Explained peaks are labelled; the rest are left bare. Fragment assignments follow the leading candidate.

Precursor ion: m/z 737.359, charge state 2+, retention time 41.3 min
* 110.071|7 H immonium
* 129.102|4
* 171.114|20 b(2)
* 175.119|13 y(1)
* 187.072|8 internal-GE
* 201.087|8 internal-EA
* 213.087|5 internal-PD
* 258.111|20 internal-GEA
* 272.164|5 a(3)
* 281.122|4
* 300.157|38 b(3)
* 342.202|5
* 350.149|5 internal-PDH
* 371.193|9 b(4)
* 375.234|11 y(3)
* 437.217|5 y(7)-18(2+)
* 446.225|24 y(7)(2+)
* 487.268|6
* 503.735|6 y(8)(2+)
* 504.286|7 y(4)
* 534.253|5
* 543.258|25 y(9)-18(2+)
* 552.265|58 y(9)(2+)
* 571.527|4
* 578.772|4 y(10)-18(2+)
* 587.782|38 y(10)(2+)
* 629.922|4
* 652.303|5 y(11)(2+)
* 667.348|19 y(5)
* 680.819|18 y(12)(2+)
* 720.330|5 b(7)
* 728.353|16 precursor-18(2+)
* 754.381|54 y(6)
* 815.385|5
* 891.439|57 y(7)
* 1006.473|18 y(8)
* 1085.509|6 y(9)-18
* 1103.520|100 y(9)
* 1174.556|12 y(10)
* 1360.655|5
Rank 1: LGEAPDHSYESLR
ID confidence: 0.99
Chemical formula: C63H96N18O23
Calculated monoisotopic mass: 1472.6896 Da
Order taken from the database: S11-L12

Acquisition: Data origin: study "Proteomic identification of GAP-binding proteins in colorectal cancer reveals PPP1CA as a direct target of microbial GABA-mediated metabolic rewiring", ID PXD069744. The sample originates from Homo sapiens. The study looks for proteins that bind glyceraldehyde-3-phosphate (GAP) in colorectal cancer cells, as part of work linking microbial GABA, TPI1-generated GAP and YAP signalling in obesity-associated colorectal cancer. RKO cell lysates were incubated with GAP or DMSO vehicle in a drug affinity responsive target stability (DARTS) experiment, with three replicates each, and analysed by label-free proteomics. Conditions of this sample: strain: RKO; material: cell lysate; health: colorectal cancer; treatment: glyceraldehyde 3-phosphate. Digest: trypsin. Tandem mass spectra were obtained on Orbitrap Fusion Lumos by means of HCD fragmentation.